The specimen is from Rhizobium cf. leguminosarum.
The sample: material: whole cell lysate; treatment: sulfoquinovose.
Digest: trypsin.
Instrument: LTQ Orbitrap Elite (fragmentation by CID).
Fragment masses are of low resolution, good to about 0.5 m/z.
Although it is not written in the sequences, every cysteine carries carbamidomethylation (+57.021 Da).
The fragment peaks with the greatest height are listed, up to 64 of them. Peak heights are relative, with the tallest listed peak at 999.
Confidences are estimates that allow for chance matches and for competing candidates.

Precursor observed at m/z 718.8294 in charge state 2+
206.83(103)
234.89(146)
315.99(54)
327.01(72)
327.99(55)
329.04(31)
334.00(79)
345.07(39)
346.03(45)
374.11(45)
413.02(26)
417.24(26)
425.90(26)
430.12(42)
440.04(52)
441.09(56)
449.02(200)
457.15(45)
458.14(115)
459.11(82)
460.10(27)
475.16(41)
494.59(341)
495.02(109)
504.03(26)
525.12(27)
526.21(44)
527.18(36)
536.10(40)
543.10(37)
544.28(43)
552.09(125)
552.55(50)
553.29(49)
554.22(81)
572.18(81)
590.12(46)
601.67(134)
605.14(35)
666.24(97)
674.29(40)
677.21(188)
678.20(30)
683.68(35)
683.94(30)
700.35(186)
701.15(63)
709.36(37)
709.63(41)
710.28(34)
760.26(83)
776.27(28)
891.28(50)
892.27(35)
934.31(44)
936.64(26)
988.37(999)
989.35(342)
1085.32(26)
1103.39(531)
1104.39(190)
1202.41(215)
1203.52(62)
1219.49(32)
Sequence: AYVDPDVSDAGEAK
Confidence: 0.99
Mods: none
Molecular formula: C61H93N15O25
Calculated mass: 1435.6467 Da
Precursor mass error: -1.7 ppm
Bonds covered: 9 of 13
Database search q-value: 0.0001
Neutral mass: 1435.644 Da
Peaks accounted for:
206.83(103) none
234.89(146) b2
315.99(54) b3-H2O
327.01(72) none
327.99(55) none
329.04(31) none
334.00(79) b3
345.07(39) none
346.03(45) none
374.11(45) none
413.02(26) none
417.24(26) none
425.90(26) none
430.12(42) none
440.04(52) none
441.09(56) none
449.02(200) b4
457.15(45) y5-H2O
458.14(115) y5-NH3
459.11(82) none
460.10(27) none
475.16(41) y5
494.59(341) y10^2
495.02(109) none
504.03(26) none
525.12(27) none
526.21(44) none
527.18(36) none
536.10(40) none
543.10(37) none
544.28(43) none
552.09(125) y11^2
552.55(50) none
553.29(49) none
554.22(81) none
572.18(81) y6-H2O
590.12(46) y6
601.67(134) y12^2
605.14(35) none
666.24(97) none
674.29(40) none
677.21(188) y7
678.20(30) y7 M+1
683.68(35) none
683.94(30) none
700.35(186) none
701.15(63) none
709.36(37) none
709.63(41) none
710.28(34) none
760.26(83) b7
776.27(28) y8
891.28(50) y9
892.27(35) y9 M+1
934.31(44) a9
936.64(26) none
988.37(999) y10
989.35(342) y10 M+1
1085.32(26) y11-H2O
1103.39(531) y11
1104.39(190) y11 M+1
1202.41(215) y12
1203.52(62) y12 M+1
1219.49(32) b12